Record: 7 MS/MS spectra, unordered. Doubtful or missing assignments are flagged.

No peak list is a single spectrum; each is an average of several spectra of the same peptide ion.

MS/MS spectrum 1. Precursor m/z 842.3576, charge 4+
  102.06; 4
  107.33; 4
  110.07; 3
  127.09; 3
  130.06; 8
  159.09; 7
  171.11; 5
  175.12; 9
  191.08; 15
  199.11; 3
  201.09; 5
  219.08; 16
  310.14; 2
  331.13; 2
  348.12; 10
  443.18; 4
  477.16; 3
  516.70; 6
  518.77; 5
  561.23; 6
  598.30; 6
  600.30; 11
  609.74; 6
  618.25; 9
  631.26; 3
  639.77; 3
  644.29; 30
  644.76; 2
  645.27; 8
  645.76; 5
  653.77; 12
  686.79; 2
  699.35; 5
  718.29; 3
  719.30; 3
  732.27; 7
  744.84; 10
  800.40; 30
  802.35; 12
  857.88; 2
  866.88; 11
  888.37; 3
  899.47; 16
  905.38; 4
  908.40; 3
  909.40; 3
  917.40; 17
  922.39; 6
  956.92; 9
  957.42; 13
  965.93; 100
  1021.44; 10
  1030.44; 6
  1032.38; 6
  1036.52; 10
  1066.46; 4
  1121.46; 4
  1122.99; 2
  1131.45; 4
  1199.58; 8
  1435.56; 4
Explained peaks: 175.12 (y1), 598.30 (y5), 699.35 (y6), 800.40 (y7), 899.47 (y8), 1036.52 (y9), 518.77 (y9++), 1199.58 (y10), 600.30 (y10++), 744.84 (y13++), 802.35 (y14++), 866.88 (y15++), 917.40 (y16++), 965.93 (y17++), 644.29 (y17+++), 1030.44 (y18++), 219.08 (b2), 348.12 (b3), 477.16 (b4), 719.30 (b6), 905.38 (b7), 1121.46 (b9), 561.23 (b9++), 857.88 (y15-H2O++), 908.40 (y16-H2O++), 956.92 (y17-H2O++), 957.42 (y17-NH3++), 1021.44 (y18-H2O++), 609.74 (b10-H2O++), 645.27 (b11-H2O++), 645.76 (b11-NH3++), 191.08 (a2), 171.11 (internal PT-CO), 199.11 (internal PT), 201.09 (internal AE), 443.18 (internal PTED), 102.06 (immonium E), 110.07 (immonium H), 159.09 (immonium W)
Assignment: M(ox)AEENKWTDN(deam)AEPTEDSSDYHVTTSQHAR (prob. 95%)
Theoretical neutral mass: 3365.4015 Da; From protein: Translation initiation factor IF-2 (infB, P0A705); Taxon: Escherichia coli; Residues whose order the peaks leave open: M1-A2, N5-K6, T8-D9, N10-A11, S17-D19, S25-A28

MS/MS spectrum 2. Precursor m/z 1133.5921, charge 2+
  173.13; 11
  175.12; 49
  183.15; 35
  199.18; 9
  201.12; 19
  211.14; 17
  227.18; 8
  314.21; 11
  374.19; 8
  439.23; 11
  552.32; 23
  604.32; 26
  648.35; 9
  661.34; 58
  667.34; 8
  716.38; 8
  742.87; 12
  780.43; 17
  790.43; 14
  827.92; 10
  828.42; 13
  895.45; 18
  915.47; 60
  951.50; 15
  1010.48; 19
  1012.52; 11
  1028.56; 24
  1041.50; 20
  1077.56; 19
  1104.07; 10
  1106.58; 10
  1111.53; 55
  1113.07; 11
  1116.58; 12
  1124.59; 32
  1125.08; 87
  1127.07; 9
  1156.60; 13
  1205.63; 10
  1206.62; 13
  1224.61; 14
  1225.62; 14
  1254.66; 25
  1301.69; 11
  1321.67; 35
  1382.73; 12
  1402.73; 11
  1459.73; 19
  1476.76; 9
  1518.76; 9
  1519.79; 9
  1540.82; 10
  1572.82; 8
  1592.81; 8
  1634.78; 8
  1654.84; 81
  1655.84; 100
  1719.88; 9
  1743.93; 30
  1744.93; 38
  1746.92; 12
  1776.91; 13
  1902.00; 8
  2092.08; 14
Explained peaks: 175.12 (y1), 1077.56 (y10), 374.19 (b3), 790.43 (b7), 1476.76 (b13), 1719.88 (b16), 2092.08 (b19), 716.38 (y6-NH3), 1572.82 (y14-NH3), 1776.91 (y16-NH3), 1459.73 (b13-NH3), 1124.59 (prec-H2O++), 1125.08 (prec-NH3++)
Assignment: MKNVGFIGWRGMVGSVLMQR (prob. 90%)
Theoretical neutral mass: 2265.1697 Da; From protein: Aspartate-semialdehyde dehydrogenase (asd, P0A9Q9); Taxon: Escherichia coli; Residues whose order the peaks leave open: M1-N3, V4-I7, G8-R10, G11-V13, G14-V16, L17-Q19

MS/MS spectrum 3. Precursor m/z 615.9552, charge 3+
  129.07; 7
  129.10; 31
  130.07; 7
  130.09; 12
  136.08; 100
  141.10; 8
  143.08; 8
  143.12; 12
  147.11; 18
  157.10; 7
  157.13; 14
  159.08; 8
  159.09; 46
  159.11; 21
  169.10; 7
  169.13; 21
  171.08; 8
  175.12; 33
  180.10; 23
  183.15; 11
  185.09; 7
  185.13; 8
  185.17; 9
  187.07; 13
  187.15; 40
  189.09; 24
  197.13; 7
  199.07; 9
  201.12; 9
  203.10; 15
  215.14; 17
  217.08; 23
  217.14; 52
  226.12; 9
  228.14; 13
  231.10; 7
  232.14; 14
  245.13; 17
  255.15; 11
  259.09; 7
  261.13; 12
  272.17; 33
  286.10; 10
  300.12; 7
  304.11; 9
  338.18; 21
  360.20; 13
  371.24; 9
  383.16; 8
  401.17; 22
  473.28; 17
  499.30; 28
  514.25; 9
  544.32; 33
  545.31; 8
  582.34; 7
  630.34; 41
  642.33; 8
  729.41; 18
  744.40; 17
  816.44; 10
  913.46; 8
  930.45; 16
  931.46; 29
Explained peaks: 175.12 (y1), 272.17 (y2), 371.24 (y3), 499.30 (y4), 630.34 (y5), 729.41 (y6), 816.44 (y7), 261.13 (b2), 255.15 (y2-NH3), 913.46 (y8-H2O), 197.13 (b2-CH4SO), 136.08 (immonium Y)
Assignment: LM(ox)TEFNYN(deam)SVMQVPR (prob. 55%) / LM(ox)TEFN(deam)YNSVMQVPR (prob. 45%)
The peaks do not settle the modification site.
From protein: Large ribosomal subunit protein uL5 (rplE, P62399); Taxon: Escherichia coli

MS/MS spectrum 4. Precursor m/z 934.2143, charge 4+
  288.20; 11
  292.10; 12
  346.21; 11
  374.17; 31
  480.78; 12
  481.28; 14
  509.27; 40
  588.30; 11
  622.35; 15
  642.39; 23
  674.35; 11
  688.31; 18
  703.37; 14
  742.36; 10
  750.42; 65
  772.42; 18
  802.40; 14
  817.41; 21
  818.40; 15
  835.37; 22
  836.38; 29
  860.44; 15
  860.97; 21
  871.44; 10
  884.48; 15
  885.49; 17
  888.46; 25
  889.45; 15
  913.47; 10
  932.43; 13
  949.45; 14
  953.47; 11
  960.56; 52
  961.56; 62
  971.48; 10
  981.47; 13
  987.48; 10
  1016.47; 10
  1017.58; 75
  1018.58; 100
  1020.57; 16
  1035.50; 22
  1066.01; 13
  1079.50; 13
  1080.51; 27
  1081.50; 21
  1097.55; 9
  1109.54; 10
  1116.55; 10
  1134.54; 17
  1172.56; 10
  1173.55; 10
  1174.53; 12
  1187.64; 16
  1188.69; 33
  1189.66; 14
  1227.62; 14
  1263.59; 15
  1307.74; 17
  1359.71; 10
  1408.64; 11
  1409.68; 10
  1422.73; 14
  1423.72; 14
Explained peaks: 288.20 (y2), 703.37 (y6), 817.41 (y7), 888.46 (y8), 1035.50 (y9), 1134.54 (y10), 1263.59 (y11), 802.40 (y15++), 1066.01 (b19++), 1423.72 (b26++), 871.44 (y8-NH3), 971.48 (y9-CH4SO), 1116.55 (y10-H2O), 1173.55 (b11-H2O), 1174.53 (b11-NH3), 1227.62 (b23-NH3++), 889.45 (y8 isotope)
Assignment: LNPGEAMFLFAETPHAYLQGVALEVM(ox)ANSDNVLR (prob. 60%)

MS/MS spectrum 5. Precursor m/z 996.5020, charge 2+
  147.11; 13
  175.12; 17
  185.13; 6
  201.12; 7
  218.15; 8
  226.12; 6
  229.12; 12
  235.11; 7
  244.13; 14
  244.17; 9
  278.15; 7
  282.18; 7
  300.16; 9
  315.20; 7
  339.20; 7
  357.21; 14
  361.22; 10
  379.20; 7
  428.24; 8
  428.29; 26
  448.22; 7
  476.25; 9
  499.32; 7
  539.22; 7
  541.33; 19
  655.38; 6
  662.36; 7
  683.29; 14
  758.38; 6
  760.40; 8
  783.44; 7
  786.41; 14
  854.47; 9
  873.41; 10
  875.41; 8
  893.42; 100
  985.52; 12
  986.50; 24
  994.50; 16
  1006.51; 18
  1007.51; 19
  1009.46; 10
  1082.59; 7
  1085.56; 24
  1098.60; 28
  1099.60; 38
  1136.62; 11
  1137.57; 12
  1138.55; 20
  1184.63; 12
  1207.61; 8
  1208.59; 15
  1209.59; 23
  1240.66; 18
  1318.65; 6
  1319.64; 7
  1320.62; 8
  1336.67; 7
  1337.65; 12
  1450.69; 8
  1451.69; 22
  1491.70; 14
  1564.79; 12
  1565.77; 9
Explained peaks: 175.12 (y1), 361.22 (y3), 476.25 (y4), 760.40 (y7), 994.50 (y9), 1207.61 (y11), 1085.56 (b10), 1318.65 (y12-NH3), 1319.64 (y12-NH3 isotope)
Assignment: MLNQGLQNVSFGQVN(deam)SVR (prob. 90%)
Theoretical neutral mass: 1990.9895 Da; From protein: Chromosome partition protein MukB (mukB, P22523); Taxon: Escherichia coli; Residues whose order the peaks leave open: M1-Q7, N8-V9, G12-V14, S16-V17

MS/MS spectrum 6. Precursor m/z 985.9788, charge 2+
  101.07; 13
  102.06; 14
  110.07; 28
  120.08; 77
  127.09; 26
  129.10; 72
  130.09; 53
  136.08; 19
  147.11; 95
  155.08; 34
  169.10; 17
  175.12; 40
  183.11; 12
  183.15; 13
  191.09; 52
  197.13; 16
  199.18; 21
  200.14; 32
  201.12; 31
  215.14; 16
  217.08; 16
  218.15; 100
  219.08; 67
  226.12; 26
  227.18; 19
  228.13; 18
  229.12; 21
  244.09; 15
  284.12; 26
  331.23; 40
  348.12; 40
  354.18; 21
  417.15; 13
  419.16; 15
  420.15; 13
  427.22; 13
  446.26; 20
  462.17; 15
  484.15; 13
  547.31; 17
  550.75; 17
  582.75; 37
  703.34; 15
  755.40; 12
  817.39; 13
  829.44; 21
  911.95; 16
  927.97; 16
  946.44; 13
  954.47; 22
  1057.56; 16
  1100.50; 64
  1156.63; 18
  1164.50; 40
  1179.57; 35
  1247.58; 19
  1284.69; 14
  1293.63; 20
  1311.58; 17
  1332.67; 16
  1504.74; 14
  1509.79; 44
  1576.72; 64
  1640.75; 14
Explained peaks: 147.11 (y1), 218.15 (y2), 331.23 (y3), 446.26 (y4), 547.31 (y5), 1057.56 (y9), 1156.63 (y10), 1284.69 (y11), 1509.79 (y13), 755.40 (y13++), 219.08 (b2), 348.12 (b3), 462.17 (b4), 1164.50 (b10), 1311.58 (b11), 129.10 (y1-H2O), 130.09 (y1-NH3), 200.14 (y2-H2O), 201.12 (y2-NH3), 155.08 (b2-CH4SO), 284.12 (b3-CH4SO), 1100.50 (b10-CH4SO), 1247.58 (b11-CH4SO), 1576.72 (b14-CH4SO), 191.09 (a2), 197.13 (internal LT-H2O), 215.14 (internal LT), 217.08 (internal TD), 226.12 (internal PQ), 228.13 (internal QV), 229.12 (internal DL), 244.09 (internal EN), 354.18 (internal PQQ), 703.34 (internal PQQVLD(na)), 101.07 (immonium Q), 102.06 (immonium E), 120.08 (immonium F)
Assignment: M(ox)AENPQQVLDFLTDLAK plus a sodium ion in place of a proton (+21.982 Da), site not determined (prob. 99%)
From protein: Oligopeptidase A (prlC, P27298); Taxon: Escherichia coli

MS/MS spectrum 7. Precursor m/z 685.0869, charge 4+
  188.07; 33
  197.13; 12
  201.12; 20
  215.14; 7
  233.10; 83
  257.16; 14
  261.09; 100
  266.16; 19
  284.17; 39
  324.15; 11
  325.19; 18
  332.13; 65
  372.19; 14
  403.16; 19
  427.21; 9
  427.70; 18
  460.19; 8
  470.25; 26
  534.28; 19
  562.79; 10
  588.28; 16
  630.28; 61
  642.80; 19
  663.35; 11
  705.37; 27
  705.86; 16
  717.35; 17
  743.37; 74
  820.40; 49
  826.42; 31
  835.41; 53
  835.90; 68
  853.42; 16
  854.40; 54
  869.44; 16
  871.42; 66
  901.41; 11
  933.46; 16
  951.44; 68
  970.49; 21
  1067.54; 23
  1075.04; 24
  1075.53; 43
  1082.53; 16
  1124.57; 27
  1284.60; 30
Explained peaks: 284.17 (y2), 470.25 (y3), 630.28 (y4), 743.37 (y5), 372.19 (y5++), 871.42 (y6), 970.49 (y7), 1067.54 (y8), 534.28 (y8++), 1124.57 (y9), 562.79 (y9++), 1284.60 (y10), 642.80 (y10++), 1075.53 (y18++), 717.35 (y18+++), 826.42 (y22+++), 869.44 (y23+++), 261.09 (b2), 332.13 (b3), 403.16 (b4), 460.19 (b5), 588.28 (b6), 901.41 (b9), 835.90 (b16++), 266.16 (y2-H2O), 854.40 (y6-NH3), 427.70 (y6-NH3++), 233.10 (a2), 197.13 (internal PV), 257.16 (internal AGK), 324.15 (internal WH), 325.19 (internal PVQ)
Assignment: MEAAGKPTN(deam)KPN(deam)LVC(cam)GPVQIC(cam)WHK (prob. 99%)
Theoretical neutral mass: 2736.3186 Da; Residues whose order the peaks leave open: P7-N9, K10-V14, H23-K24

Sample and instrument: The sample derives from Escherichia coli. Fragment ions were generated by HCD.